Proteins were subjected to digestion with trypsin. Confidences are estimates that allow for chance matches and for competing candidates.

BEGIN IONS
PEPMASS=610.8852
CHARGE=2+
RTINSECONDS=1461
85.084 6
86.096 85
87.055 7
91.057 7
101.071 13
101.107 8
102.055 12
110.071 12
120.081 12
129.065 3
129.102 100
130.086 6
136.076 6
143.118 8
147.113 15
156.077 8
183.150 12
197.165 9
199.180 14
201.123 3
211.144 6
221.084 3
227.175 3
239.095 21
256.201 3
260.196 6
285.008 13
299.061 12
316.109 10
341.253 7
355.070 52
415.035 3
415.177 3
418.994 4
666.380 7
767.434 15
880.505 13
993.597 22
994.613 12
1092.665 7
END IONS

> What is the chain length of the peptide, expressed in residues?
Residue count: 11.

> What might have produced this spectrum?
KVIITTGTFLK 0.99

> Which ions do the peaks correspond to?
imm(L/I) 86.096, a1 101.107, imm(F) 120.081, y1-18 129.102, y1-17 130.086, y1 147.113, b2-17 211.144, y2 260.196, b3 341.253, y6 666.380, y7 767.434, y8 880.505, y9 993.597, y10 1092.665

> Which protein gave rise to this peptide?
tRNA uridine 5-carboxymethylaminomethyl modification enzyme MnmG (mnmG, P56138, Helicobacter pylori), residues 148 to 158.

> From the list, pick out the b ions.
b3.

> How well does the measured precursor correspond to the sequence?
Compared with the calculated m/z (610.8843), the error amounts to +1.5 ppm.

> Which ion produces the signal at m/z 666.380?
mz=666.380; ion=y6; description=the last 6 residues (TGTFLK), charge 1+